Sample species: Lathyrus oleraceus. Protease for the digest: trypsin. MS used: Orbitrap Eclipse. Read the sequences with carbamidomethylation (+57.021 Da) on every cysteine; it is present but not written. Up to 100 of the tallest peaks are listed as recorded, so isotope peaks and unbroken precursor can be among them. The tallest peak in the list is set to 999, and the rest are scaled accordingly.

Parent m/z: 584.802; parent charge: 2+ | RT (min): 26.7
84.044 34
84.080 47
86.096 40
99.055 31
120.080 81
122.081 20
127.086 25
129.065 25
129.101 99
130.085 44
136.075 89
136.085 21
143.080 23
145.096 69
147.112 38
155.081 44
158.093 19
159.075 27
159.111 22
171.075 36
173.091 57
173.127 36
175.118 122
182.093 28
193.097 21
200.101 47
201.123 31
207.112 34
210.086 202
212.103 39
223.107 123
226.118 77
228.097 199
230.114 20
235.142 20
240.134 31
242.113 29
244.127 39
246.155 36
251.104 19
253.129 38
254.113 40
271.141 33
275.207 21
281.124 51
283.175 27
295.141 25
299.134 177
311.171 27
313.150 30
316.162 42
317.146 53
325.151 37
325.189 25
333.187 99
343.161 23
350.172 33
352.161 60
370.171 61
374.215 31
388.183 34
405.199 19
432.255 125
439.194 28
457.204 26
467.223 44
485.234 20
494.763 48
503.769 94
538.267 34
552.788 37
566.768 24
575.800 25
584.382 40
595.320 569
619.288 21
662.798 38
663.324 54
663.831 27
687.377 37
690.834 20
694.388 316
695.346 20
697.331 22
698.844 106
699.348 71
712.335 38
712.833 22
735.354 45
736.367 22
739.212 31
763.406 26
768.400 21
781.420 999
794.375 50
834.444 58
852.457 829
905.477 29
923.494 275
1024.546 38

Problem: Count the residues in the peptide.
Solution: Residue count: 12.

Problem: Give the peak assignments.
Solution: 175.118 = y1, 246.155 = y2, 333.187 = y3, 432.255 = y4, 595.320 = y5, 694.388 = y6, 781.420 = y7, 852.457 = y8, 923.494 = y9, 1024.546 = y10, 317.146 = b4, 388.183 = b5, 158.093 = y1-17, 316.162 = y3-17, 763.406 = y7-18, 834.444 = y8-18, 905.477 = y9-18, 503.769 = y10-18^2, 228.097 = b3-18, 299.134 = b4-18, 370.171 = b5-18, 457.204 = b6-18, 575.800 = prec-18^2, 143.080 = int(AA), 145.096 = int(TA-28), 155.081 = int(TA-18), 159.075 = int(AS), 173.091 = int(TA), 212.103 = int(AAS-18), 226.118 = int(TAA-18), 230.114 = int(AAS), 244.127 = int(TAA), 350.172 = int(SVY), 136.075 = imm. Y

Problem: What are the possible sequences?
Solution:
  GSTAASVYVSAR (99%)

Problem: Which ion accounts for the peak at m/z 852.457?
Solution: The m/z 852.457 peak is y8, meaning the last 8 residues (ASVYVSAR), charge 1+.

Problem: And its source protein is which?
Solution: Aminotransferase acs10 (KIW84_025281, A0A9D4YJ55, Pisum sativum), residues 70 to 81.

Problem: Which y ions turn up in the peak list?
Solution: y1, y2, y3, y4, y5, y6, y7, y8, y9 and y10.